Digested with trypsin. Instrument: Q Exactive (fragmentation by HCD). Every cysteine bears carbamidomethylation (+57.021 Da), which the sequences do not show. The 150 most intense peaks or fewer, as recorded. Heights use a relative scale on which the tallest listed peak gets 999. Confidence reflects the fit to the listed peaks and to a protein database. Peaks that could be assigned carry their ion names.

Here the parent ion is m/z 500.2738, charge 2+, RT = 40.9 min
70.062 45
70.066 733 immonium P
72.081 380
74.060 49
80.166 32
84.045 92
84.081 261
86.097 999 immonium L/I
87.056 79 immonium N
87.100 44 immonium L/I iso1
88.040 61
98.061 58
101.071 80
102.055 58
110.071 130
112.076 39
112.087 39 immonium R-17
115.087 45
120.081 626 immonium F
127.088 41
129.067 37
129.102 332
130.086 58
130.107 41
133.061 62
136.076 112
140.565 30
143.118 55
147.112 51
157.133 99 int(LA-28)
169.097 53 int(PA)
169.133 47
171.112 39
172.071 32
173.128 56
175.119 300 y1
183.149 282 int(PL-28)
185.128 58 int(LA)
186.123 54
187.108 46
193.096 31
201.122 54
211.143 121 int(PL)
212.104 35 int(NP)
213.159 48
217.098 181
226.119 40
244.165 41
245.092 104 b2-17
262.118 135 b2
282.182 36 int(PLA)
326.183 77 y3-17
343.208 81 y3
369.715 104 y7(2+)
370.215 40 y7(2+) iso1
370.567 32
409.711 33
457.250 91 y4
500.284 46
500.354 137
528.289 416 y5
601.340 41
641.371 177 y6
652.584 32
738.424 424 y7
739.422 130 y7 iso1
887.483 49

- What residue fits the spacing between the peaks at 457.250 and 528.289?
  Observed 71.039, residue mass 71.037, matched to alanine (A).

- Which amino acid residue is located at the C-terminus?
  Residue: arginine (R).

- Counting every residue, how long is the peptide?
  A total of 9 residues.

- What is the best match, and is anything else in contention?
  FNPLANPAR, 99%

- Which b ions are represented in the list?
  b2.

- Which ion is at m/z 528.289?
  The ion observed at m/z 528.289 is y5. It represents the last 5 residues (ANPAR), charge 1+.